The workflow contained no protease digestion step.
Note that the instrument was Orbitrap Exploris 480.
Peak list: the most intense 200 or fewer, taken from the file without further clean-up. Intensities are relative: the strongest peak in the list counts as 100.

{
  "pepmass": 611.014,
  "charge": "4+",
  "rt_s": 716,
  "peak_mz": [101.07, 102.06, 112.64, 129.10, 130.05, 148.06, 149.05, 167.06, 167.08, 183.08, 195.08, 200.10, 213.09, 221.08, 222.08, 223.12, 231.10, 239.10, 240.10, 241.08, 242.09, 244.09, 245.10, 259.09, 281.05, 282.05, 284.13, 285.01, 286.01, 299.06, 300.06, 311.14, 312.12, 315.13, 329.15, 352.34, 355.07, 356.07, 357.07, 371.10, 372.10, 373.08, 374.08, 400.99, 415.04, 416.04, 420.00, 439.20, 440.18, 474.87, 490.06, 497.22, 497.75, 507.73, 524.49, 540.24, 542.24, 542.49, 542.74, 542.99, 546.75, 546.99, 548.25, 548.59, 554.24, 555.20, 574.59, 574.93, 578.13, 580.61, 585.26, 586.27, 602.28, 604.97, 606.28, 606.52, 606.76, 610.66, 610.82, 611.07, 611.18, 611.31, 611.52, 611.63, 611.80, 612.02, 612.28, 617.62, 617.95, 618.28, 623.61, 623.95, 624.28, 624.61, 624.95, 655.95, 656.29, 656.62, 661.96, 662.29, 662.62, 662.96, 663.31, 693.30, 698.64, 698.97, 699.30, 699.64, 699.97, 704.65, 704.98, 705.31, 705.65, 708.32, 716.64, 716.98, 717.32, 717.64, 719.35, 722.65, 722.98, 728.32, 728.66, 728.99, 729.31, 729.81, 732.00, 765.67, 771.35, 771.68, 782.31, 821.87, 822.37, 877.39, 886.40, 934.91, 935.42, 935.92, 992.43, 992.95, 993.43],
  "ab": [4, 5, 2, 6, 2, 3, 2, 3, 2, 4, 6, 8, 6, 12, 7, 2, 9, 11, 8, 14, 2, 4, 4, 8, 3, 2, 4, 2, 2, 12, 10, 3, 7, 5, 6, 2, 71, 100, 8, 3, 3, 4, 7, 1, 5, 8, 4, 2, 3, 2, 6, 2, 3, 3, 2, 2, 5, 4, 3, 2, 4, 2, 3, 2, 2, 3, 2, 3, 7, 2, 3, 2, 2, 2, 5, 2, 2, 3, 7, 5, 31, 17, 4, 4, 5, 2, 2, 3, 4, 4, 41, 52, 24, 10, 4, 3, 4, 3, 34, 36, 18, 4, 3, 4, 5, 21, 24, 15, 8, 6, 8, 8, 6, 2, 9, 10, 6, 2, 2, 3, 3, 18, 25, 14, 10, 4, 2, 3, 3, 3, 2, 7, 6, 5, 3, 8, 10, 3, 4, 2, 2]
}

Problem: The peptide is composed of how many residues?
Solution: 21 residues.

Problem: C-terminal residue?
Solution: E (glutamate).

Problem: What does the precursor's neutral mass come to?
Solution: Evaluating 4 × (m/z − 1.00728) gives 2440.027 Da.

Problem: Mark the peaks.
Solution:
- y1+, 148.06
- y7+, 877.39
- y7++, 439.20
- y8++, 507.73
- y12++, 729.31
- y14++, 821.87
- y14+++, 548.25
- y15++, 886.40
- y16++, 934.91
- y16+++, 623.61
- y17++, 992.43
- y17+++, 661.96
- y18+++, 704.65
- y19+++, 728.32
- y20+++, 771.35
- b2+, 259.09
- y1-H2O+, 130.05
- b2-H2O+, 241.08
- b3-H2O+, 312.12
- b4-H2O+, 440.18
- b5-H2O+, 555.20
- a1+, 102.06
- a2+, 231.10
- precursor-H2O++++, 606.52
- precursor-NH3++++, 606.76
- int PEG, 284.13
- int EAQ-H2O, 311.14
- int AQD, 315.13
- int EAQ, 329.15
- Imm-Q, 101.07
- b2-H2O+ 13C, 242.09
- y14+++ 13C, 548.59
- y16+++ 13C, 623.95
- y16+++ 13C2, 624.28
- y16+++ 13C3, 624.61
- y17+++ 13C, 662.29
- y17+++ 13C2, 662.62
- y17+++ 13C3, 662.96
- y18+++ 13C, 704.98
- y18+++ 13C2, 705.31
- y18+++ 13C3, 705.65
- y19+++ 13C, 728.66
- y19+++ 13C2, 728.99
- y12++ 13C, 729.81
- y20+++ 13C, 771.68
- y14++ 13C, 822.37
- y16++ 13C, 935.42
- y16++ 13C2, 935.92

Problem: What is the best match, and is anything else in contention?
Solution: EEAQDPEGKGEQEHSQQKEEE, very strong, 99%

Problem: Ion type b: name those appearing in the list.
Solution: b2.

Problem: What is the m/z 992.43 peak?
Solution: The peak at m/z 992.43 comes from y17++, that is, the last 17 residues (DPEGKGEQEHSQQKEEE), charge 2+.

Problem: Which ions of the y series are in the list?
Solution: y1, y7, y8, y12, y14, y15, y16, y17, y18, y19 and y20.

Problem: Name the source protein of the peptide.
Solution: Chromogranin-A (CHGA, P10645), residues 286 to 306.